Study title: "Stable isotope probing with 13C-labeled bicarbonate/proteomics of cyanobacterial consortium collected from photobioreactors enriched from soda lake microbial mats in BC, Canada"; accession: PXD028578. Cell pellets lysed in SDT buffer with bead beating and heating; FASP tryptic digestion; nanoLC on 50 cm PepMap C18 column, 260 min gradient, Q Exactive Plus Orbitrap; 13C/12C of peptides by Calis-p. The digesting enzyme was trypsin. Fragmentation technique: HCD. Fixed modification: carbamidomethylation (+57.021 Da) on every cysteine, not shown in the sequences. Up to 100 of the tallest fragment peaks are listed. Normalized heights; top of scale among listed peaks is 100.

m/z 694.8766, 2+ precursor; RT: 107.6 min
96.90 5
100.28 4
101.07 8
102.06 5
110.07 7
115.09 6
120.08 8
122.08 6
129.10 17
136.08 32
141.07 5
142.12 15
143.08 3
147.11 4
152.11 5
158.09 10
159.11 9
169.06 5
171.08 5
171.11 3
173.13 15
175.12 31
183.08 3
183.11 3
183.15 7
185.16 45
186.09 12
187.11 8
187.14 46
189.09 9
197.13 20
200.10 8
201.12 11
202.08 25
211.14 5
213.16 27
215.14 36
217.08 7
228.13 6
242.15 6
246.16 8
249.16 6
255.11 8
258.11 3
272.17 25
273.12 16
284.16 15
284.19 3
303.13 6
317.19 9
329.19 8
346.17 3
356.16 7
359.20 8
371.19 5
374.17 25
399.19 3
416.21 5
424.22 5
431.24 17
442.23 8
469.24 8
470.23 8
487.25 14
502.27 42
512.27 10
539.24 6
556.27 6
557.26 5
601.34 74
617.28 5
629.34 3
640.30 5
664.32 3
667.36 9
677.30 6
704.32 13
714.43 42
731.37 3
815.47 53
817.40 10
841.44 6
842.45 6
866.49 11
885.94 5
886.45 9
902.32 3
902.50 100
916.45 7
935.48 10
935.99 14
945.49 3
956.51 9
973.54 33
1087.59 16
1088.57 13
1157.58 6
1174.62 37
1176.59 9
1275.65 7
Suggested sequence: ITSNASTIVANAAR (99%)
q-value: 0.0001 | Measured neutral mass: 1387.739 Da | Stretches of unproven order: none
Peaks accounted for: 902.50 [y9], 601.34 [y6], 815.47 [y8], 187.14 [a2], 185.16 [int IV-CO], 714.43 [y7], 502.27 [y5], 1174.62 [y12], 215.14 [b2], 973.54 [y10], 175.12 [y1], 213.16 [int IV], 374.17 [int TSNA], 202.08 [int SN], 197.13 [b2-H2O], 431.24 [y4], 273.12 [int SNA], 1087.59 [y11], 284.16 [b3-H2O], 487.25 [b5], 186.09 [int NA], 158.09 [y1-NH3], 956.51 [y10-NH3], 189.09 [int TS], 317.19 [y3], 246.16 [y2], 255.11 [int SNA-H2O], 469.24 [b5-H2O], 470.23 [b5-NH3], 1275.65 [y13], 303.13 [int TSN], 556.27 [b6-H2O], 1157.58 [y12-NH3], 115.09 [int AA-CO], 416.21 [b4], 171.08 [int TS-H2O], 557.26 [b6-NH3], 143.08 [int AA], 399.19 [b4-NH3], 629.34 [y13-H2O++], 171.11 [int VA]